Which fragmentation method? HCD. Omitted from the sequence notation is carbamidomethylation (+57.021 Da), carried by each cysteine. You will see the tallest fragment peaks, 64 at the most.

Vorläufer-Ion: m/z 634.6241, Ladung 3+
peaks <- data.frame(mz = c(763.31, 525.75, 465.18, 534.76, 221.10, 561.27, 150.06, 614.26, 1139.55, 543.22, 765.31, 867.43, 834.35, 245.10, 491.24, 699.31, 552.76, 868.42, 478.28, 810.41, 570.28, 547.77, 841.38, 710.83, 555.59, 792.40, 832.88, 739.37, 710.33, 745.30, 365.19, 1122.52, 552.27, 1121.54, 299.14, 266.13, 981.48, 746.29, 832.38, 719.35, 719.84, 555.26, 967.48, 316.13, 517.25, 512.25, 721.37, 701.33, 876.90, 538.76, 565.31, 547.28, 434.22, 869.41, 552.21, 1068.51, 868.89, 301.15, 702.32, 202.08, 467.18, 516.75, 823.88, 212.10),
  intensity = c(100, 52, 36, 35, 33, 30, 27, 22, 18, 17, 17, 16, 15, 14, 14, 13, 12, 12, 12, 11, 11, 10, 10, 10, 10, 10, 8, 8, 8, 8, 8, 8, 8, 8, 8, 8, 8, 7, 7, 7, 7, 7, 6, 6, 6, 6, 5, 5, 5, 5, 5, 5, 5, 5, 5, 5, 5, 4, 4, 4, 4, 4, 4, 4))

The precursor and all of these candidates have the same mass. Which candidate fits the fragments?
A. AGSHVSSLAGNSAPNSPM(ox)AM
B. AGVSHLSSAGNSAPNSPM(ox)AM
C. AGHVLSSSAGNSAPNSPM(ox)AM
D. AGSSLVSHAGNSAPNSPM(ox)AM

(C)

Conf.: near certain
Annotated peaks:
y1: 150.06
int. NS: 202.08
int. PN: 212.10
y2: 221.10
int. PM(ox): 245.10
b3: 266.13
int. PNS: 299.14
int. PM(ox)A: 316.13
b4: 365.19
b10++: 434.22
y4: 465.18
b5: 478.28
b11++: 491.24
b12-H2O++: 525.75
b12++: 534.76
int. PNSPM(ox): 543.22
b13-H2O++: 561.27
b6: 565.31
b13++: 570.28
int. PNSPM(ox)A: 614.26
y7-CH4SO: 699.31
b16-H2O++: 710.33
b16-NH3++: 710.83
b16++: 719.35
b16++ iso1: 719.84
b8-H2O: 721.37
b8: 739.37
y7-H2O: 745.30
y7: 763.31
b9-H2O: 792.40
b9: 810.41
b18-H2O++: 832.38
b18-NH3++: 832.88
y8: 834.35
b18++: 841.38
b10: 867.43
b19++: 876.90
b11: 981.48
b12: 1068.51
b13-H2O: 1121.54
b13-NH3: 1122.52
b13: 1139.55